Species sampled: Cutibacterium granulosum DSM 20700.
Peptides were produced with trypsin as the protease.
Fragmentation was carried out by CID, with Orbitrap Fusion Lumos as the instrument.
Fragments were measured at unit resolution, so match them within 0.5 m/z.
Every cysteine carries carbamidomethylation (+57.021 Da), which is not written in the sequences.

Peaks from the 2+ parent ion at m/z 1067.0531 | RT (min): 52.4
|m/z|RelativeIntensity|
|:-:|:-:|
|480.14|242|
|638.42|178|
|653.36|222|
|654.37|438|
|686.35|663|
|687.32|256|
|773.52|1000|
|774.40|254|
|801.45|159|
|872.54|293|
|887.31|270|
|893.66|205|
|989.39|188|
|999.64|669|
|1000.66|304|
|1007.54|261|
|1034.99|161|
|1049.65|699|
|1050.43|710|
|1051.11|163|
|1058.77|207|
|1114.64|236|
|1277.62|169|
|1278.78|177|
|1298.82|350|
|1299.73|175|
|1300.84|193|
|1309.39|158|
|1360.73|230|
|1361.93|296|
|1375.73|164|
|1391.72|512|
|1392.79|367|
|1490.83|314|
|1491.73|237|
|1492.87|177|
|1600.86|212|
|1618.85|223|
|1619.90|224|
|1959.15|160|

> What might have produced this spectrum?
SNLTVQVNYDLLSPNKGDR (confidence 0.99)

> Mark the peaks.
[(686.35, "y6+"), (687.32, "y6+ isotope"), (773.52, "y7+"), (774.40, "y7+ isotope"), (999.64, "y9+"), (1000.66, "y9+ isotope"), (1114.64, "y10+"), (1277.62, "y11+"), (1360.73, "b12+"), (1391.72, "y12+"), (1392.79, "y12+ isotope"), (1490.83, "y13+"), (1491.73, "y13+ isotope"), (1600.86, "y14-H2O+"), (1618.85, "y14+"), (1619.90, "y14+ isotope"), (1959.15, "b18+")]

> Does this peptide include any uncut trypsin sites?
1, located after K16.

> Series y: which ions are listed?
y6, y7, y9, y10, y11, y12, y13 and y14.

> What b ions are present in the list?
b12 and b18.

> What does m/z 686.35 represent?
The peak at m/z 686.35 belongs to y6+, i.e. the last 6 residues (PNKGDR), charge 1+.